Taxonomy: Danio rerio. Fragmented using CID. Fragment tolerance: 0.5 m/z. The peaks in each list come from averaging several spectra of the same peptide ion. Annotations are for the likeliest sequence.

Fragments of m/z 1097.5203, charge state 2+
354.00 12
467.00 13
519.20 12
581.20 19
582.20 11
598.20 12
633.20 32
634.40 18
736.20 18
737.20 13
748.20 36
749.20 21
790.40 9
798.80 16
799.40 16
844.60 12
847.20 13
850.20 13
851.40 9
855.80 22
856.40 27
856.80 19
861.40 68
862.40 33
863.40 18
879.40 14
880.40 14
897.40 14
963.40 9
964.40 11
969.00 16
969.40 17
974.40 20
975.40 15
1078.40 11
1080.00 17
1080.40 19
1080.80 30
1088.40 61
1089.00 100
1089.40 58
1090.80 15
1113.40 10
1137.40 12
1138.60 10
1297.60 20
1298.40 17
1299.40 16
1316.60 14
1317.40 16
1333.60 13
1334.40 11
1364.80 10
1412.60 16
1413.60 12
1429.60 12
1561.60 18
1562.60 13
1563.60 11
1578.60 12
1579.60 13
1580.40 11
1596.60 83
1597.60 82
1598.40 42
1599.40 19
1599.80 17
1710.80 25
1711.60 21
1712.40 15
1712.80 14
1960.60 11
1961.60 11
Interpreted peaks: 354.00 = b_3-NH3, 519.20 = y_5, 581.20 = b_5-NH3, 598.20 = b_5, 633.20 = y_6, 748.20 = y_7, 749.20 = y_7 isotope, 798.80 = y_14²⁺, 855.80 = y_15²⁺, 861.40 = y_8, 862.40 = y_8 isotope, 879.40 = b_8-H2O, 897.40 = b_8, 969.00 = y_17²⁺, 974.40 = y_9, 975.40 = y_9 isotope, 1088.40 = precursor-H2O²⁺, 1137.40 = y_10, 1138.60 = y_10 isotope, 1297.60 = y_11, 1298.40 = y_11 isotope, 1333.60 = b_11, 1334.40 = b_11 isotope, 1412.60 = y_12, 1413.60 = y_12 isotope, 1429.60 = b_12-NH3, 1561.60 = b_13, 1562.60 = b_13 isotope, 1578.60 = y_14-H2O, 1579.60 = y_14-NH3, 1580.40 = y_14-NH3 isotope, 1596.60 = y_14, 1597.60 = y_14 isotope, 1710.80 = y_15
Sequences that fit:
1. QELLNPSDC[Carbamidomethyl]YILDNGLDSK: 0.99
Modifications: carbamidomethylation on C9 | Molecular formula: C93H148N24O35S | Calculated mass: 2193.0260 Da | Explained intensity: 52%